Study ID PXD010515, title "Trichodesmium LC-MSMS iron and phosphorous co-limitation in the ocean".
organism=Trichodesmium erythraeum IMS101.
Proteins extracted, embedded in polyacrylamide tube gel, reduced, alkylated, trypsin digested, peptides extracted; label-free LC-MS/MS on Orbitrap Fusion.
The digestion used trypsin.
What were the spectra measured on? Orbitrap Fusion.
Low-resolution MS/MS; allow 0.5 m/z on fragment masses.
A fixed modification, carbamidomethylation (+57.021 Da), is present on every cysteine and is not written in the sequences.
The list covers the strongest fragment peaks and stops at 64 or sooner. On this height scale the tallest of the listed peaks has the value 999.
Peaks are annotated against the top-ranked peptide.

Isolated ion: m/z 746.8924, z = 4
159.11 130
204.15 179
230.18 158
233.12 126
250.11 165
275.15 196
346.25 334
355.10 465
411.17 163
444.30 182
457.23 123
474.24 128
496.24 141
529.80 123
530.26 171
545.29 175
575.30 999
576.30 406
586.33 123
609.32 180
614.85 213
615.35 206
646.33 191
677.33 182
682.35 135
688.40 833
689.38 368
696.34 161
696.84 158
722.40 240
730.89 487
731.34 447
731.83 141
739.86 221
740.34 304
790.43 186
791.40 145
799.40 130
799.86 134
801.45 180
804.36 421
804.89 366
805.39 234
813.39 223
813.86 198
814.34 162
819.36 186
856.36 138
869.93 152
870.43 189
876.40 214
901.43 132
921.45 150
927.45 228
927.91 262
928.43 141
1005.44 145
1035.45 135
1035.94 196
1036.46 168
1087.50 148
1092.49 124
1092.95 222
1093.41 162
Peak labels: {"575.30": "y6", "688.40": "y7", "730.89": "b14-H2O^2+", "804.36": "b22^3+ or b15-H2O^2+", "576.30": "y6 M+1", "689.38": "y7 M+1", "346.25": "y4", "740.34": "b14^2+", "722.40": "b7", "927.45": "b17^2+", "813.39": "b15^2+", "614.85": "b12^2+", "275.15": "y3", "801.45": "y8", "609.32": "b6", "204.15": "y2", "696.34": "b13^2+", "869.93": "b16^2+ or y16-H2O^2+", "921.45": "b9", "496.24": "b5", "1035.45": "b19^2+", "474.24": "y5", "1092.49": "b20^2+", "457.23": "y5-NH3", "529.80": "b10^2+", "586.33": "b11^2+"}
Rank 1: TTVGHLLAQHLGYSFLDTDNLITQAAGK, probability 0.99
Modifications: none | Elemental formula: C133H210N36O42 | Monoisotopic mass: 2983.5403 Da | Error: +0.1 ppm | Bonds covered: 19 of 27 | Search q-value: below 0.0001 | Protein match: Shikimate kinase (aroK, Q115N2) | Location: 25-52 | Species: Trichodesmium erythraeum